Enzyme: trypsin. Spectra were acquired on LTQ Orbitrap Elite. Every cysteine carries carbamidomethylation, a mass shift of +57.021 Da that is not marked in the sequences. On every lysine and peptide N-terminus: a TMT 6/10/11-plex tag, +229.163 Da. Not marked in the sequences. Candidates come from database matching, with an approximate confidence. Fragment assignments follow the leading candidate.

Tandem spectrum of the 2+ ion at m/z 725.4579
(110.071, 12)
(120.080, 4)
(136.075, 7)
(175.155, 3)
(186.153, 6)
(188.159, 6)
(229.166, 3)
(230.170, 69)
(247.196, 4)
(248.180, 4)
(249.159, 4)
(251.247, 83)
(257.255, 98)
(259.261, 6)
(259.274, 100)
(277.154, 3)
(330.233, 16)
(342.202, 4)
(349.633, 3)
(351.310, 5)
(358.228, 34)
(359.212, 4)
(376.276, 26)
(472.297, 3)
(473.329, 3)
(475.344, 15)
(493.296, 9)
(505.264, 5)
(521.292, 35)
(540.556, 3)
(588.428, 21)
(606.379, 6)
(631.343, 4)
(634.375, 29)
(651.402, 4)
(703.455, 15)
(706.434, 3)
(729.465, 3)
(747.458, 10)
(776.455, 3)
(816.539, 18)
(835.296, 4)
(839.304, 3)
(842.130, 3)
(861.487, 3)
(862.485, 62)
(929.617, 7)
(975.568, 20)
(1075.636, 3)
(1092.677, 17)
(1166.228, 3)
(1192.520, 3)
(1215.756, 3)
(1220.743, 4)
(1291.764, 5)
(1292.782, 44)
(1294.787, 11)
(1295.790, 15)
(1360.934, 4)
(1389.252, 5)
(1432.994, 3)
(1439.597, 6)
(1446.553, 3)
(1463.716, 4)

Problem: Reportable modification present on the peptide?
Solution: None.

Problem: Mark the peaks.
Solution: {"376.28": "y1", "475.34": "y2", "588.43": "y3", "703.46": "y4", "816.54": "y5", "929.62": "y6", "1092.68": "y7", "358.23": "b1", "521.29": "b2", "634.38": "b3", "747.46": "b4", "862.49": "b5", "975.57": "b6", "330.23": "a1", "493.30": "a2", "606.38": "a3", "342.20": "int(ILD)", "505.26": "int(YILD)", "136.08": "Imm-Y", "230.17": "cleaved tag"}

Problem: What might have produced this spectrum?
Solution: QYILDIVK
Probability correct: 99%

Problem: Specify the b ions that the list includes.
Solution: b1, b2, b3, b4, b5 and b6.

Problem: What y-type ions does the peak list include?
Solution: y1, y2, y3, y4, y5, y6 and y7.